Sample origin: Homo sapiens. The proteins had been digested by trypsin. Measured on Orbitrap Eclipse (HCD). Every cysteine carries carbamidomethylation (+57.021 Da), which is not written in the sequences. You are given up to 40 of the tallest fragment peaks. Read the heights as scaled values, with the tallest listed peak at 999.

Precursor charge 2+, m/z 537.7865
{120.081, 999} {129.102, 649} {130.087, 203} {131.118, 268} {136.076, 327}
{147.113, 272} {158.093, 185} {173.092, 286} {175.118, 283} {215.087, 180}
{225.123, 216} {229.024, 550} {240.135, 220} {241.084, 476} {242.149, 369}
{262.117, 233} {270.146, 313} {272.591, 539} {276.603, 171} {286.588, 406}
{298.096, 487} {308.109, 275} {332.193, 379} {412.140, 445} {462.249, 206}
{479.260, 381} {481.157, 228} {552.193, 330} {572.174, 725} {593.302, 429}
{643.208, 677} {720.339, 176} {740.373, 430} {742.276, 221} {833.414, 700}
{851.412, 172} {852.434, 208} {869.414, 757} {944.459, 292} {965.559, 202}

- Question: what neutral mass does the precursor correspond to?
  Computed: 1073.558 Da. Method: (m/z − 1.00728) × 2.

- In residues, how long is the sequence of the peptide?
  9 residues in total.

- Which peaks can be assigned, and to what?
    129.10 y1-H2O+
  130.09 y1-NH3+
  147.11 y1+
  225.12 b2-NH3+
  242.15 b2+
  462.25 y4+
  720.34 y6+
  833.41 y7+
  944.46 y8-NH3+

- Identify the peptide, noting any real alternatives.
  IQLEEDISK (prob. 0.99)

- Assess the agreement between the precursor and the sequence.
  Calculated m/z: 537.7875; error: -1.9 ppm.